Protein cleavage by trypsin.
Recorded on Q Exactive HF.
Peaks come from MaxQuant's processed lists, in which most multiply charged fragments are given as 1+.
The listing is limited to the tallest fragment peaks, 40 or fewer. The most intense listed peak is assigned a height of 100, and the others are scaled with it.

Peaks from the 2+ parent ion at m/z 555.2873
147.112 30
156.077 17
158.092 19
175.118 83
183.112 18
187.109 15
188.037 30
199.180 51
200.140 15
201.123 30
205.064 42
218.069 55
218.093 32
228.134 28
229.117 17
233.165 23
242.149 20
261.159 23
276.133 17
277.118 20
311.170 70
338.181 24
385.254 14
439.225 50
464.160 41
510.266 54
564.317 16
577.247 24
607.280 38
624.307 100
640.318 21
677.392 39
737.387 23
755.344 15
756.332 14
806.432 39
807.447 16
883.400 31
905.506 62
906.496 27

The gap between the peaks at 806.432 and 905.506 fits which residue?
A difference of 99.074 is observed; it matches valine (V), residue mass 99.068.

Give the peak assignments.
ion	m/z
y1 +R	175.118
y4 +ELF	564.317
y5 +I	677.392
y6 +E	806.432
y7 +V	905.506
b2 +GM(ox)	205.064
y1-NH3	158.092
a3	276.133

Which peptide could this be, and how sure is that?
GM(ox)VEIELFR (firm, 99%)

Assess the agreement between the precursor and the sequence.
Calc. m/z 555.2866, error +1.2 ppm.

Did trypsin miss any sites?
Missed cleavages: none.

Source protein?
Structural maintenance of chromosomes protein 5 (SMC5, Q8IY18), residues 121 to 129.